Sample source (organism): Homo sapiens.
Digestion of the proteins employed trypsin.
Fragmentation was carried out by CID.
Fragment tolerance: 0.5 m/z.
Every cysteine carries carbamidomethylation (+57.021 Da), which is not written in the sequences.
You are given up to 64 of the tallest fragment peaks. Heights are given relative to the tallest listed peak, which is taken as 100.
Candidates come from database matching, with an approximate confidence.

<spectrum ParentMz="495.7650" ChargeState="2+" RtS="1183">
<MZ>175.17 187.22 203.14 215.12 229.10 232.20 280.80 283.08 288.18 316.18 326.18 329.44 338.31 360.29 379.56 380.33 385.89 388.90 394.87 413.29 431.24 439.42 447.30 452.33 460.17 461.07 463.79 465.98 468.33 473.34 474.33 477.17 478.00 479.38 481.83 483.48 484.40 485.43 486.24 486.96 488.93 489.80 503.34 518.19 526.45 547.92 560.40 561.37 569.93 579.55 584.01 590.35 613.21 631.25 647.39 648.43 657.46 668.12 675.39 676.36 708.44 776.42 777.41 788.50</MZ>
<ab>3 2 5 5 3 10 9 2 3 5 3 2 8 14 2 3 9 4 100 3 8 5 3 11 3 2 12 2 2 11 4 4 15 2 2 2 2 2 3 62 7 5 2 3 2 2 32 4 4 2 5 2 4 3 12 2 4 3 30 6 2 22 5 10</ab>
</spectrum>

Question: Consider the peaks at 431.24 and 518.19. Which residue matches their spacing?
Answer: The gap comes to 86.95. The residue that fits is serine (S), residue mass 87.03.

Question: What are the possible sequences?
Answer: SDLDSLKGR [confident, 99%]

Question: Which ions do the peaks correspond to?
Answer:
m/z 232.20: y2
m/z 360.29: y3
m/z 473.34: y4
m/z 560.40: y5
m/z 280.80: y5(2+)
m/z 675.39: y6
m/z 788.50: y7
m/z 394.87: y7(2+)
m/z 452.33: y8(2+)
m/z 203.14: b2
m/z 316.18: b3
m/z 431.24: b4
m/z 518.19: b5
m/z 631.25: b6
m/z 215.12: y2-NH3
m/z 657.46: y6-H2O
m/z 385.89: y7-H2O(2+)
m/z 413.29: b4-H2O
m/z 288.18: a3
m/z 486.96: p-H2O(2+)
m/z 474.33: y4 13C
m/z 561.37: y5 13C
m/z 676.36: y6 13C

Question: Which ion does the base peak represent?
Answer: m/z 394.87 represents y7(2+), namely the last 7 residues (LDSLKGR), charge 2+.

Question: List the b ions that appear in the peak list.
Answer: b2, b3, b4, b5 and b6.

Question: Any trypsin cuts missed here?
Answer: Count: 1. Location: after K7.